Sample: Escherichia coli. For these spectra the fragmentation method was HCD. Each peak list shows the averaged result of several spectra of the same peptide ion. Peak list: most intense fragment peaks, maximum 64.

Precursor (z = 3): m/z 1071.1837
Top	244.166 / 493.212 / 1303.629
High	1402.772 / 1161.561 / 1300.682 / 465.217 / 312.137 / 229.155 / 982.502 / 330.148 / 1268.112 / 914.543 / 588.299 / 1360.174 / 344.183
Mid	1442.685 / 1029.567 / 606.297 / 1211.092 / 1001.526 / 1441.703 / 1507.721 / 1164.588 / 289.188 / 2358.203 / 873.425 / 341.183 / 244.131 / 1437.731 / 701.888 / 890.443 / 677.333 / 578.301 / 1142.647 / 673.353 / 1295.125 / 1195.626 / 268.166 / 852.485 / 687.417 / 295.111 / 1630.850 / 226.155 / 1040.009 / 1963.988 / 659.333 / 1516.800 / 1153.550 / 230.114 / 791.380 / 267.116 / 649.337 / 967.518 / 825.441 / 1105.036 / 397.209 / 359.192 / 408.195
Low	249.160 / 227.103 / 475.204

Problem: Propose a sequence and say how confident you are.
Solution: PTMYIANVNEDGFENNPYLDQVREIAAK (99%)

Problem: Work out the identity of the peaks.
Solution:
267.116: internal-MY-CO
289.188: y3
295.111: internal-MY
312.137: b3-H2O
330.148: b3
408.195: internal-MYI
465.217: a4
475.204: b4-H2O
493.212: b4
578.301: a5
606.297: b5
649.337: a6
677.333: b6
687.417: y6
701.888: y12^2+
791.380: b7
873.425: b8-NH3
890.443: b8
914.543: y8
982.502: y17^2+
1029.567: y9
1040.009: y18^2+
1142.647: y10
1161.561: y20^2+
1211.092: y21^2+
1268.112: y22^2+
1295.125: y23-NH3^2+
1303.629: y23^2+
1360.174: y24^2+
1402.772: y12
1441.703: y25^2+
1516.800: y13
1630.850: y14
1963.988: y17

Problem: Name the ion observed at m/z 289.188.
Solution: The annotation at m/z 289.188 is y3, which stands for the last 3 residues (AAK), charge 1+.

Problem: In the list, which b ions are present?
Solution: b3, b4, b5, b6, b7 and b8.